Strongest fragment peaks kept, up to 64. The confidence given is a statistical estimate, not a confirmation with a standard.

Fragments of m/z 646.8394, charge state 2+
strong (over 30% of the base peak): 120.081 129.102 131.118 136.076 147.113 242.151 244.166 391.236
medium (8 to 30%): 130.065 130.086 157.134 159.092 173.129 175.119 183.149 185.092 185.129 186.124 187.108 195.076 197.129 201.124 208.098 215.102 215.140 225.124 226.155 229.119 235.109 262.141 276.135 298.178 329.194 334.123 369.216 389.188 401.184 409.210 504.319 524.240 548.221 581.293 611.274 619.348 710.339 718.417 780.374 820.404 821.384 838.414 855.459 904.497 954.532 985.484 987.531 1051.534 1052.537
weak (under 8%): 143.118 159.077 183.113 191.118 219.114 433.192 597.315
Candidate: LQM(+15.99)WVDIFPK (confidence 99%)
Elemental formula: C62H93N13O15S | Theoretical neutral mass: 1291.6635 Da | Residues the ladder does not order: L1-Q2
Ions assigned:
120.08	F immonium
129.10	y1-H2O
130.09	y1-NH3
147.11	y1
159.09	W immonium
225.12	b2-NH3
226.16	y2-H2O
242.15	b2
244.17	y2
389.19	b3
391.24	y3
401.18	int WVD
433.19	int M(+15.99)WV
504.32	y4
548.22	int M(+15.99)WVD
581.29	y9-H2O 2+
619.35	y5
718.42	y6
904.50	y7
987.53	y8-CH4SO
1051.53	y8
1052.54	y8 iso1

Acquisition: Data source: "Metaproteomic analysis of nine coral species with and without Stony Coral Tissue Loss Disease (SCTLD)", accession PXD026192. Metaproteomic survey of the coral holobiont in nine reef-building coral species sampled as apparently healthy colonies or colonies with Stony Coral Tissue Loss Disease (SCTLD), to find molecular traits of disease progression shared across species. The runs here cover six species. Sample details: organism: Pseudodiploria clivosa; material: coral nubbin (tissue with skeleton). Cleaved with trypsin. Mass spectrometer used: Orbitrap Fusion Lumos.